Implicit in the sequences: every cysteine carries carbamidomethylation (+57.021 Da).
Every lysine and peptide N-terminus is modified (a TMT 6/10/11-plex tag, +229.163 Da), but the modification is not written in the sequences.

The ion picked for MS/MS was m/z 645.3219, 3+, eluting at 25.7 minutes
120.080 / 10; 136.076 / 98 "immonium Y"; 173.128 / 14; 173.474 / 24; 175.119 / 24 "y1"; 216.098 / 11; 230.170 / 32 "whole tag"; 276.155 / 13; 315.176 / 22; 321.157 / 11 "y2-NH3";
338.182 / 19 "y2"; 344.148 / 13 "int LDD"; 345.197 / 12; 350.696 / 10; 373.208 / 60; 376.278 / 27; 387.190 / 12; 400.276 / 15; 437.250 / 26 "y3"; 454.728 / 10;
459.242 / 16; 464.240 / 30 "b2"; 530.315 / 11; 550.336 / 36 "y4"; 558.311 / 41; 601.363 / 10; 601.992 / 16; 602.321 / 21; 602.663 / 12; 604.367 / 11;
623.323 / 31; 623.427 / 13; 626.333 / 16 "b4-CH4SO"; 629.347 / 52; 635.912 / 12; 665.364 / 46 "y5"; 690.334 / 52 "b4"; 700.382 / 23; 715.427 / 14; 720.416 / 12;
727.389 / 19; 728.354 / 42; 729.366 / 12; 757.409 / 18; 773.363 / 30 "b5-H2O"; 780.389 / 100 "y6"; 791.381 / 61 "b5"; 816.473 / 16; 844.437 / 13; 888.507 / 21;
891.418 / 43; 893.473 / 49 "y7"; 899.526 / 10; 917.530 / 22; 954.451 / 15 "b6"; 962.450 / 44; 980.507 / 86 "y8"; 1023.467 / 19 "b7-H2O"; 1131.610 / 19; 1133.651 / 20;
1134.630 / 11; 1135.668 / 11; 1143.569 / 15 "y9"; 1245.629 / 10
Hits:
- M(ox)SPETYSLDDIVYR, probability 99%
Modified residues: oxidation on M1 | Error: +5.0 ppm | Intensity explained: 47% | Cleavages seen: 11 of 13 | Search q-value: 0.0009 | From protein: threonine synthase (CHLRE_10g451900v5, A8HZZ1) | Organism: Chlamydomonas reinhardtii | Order taken from the database: M1-S2, P3-E4

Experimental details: Sample species: Chlamydomonas reinhardtii. Experimental condition: material: extracellular vesicles from culture medium. Protein digestion was performed with trypsin. Spectra were recorded on Orbitrap Fusion using HCD fragmentation.